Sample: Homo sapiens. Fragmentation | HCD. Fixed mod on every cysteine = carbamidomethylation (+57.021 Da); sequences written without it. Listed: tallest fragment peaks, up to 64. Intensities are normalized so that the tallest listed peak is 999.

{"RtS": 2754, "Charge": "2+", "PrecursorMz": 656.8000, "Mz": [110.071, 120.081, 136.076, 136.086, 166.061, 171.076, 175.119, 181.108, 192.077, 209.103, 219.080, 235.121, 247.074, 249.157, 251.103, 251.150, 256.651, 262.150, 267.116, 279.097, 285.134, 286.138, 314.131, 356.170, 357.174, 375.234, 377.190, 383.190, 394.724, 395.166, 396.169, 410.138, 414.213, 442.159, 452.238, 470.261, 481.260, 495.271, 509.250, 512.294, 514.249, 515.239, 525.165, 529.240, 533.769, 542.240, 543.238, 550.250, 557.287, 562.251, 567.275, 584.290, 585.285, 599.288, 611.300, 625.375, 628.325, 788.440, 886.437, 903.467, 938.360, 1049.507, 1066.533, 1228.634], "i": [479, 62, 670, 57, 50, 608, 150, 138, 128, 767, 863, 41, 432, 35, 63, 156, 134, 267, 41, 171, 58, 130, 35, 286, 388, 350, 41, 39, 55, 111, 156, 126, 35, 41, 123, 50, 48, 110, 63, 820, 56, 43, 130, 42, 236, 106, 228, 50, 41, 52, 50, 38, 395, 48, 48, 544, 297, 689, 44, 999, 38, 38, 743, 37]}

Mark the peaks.
H immonium 110.071, Y immonium 136.076, y1 175.119, a2 219.080, b2 247.074, internal YD-CO 251.103, internal LH 251.150, y2 262.150, internal YD 279.097, y3 375.234, y6(2+) 394.724, b3 410.138, internal YLH 414.213, internal YDY 442.159, y7(2+) 452.238, y4-NH3 495.271, y4 512.294, b4 525.165, internal DYLH 529.240, y8(2+) 533.769, y9(2+) 599.288, y5 625.375, y6 788.440, y7-NH3 886.437, y7 903.467, y8-NH3 1049.507, y8 1066.533

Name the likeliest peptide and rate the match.
DMYDYLHLSR
Confidence: very high

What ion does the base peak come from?
The ion at m/z 903.467 is y7, corresponding to the last 7 residues (DYLHLSR), charge 1+.

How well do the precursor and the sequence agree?
A theoretical m/z of 656.8032 puts the error at -4.8 ppm.

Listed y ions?
y1, y2, y3, y4, y5, y6, y7, y8 and y9.